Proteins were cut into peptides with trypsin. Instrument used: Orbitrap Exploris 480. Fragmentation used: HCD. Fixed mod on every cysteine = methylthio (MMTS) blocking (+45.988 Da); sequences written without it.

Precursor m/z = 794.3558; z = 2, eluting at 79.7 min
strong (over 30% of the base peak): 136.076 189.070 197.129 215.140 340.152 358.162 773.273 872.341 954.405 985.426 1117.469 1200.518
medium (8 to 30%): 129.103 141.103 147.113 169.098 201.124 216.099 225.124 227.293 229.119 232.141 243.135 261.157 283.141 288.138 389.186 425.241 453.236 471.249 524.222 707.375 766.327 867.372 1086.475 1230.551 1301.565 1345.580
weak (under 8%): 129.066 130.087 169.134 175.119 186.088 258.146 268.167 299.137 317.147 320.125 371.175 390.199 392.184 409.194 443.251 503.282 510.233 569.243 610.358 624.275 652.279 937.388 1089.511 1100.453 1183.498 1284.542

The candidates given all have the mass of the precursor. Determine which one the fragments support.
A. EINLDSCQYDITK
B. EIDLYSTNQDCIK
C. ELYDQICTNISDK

(B)
b and y ions matched to peaks: 3 for A, 13 for B and 3 for C.

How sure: 0.99
Interpreted peaks: 129.103 y1-H2O | 130.087 y1-NH3 | 136.076 imm. Y | 147.113 y1 | 201.124 ID-CO internal | 215.140 a2 | 216.099 TN internal | 225.124 b2-H2O | 229.119 ID internal | 243.135 b2 | 340.152 b3-H2O | 358.162 b3 | 392.184 DLY internal | 409.194 y3 | 443.251 a4 | 453.236 b4-H2O | 471.249 b4 | 524.222 y4 | 652.279 y5 | 766.327 y6 | 867.372 y7 | 954.405 y8 | 1117.469 y9 | 1230.551 y10 | 1345.580 y11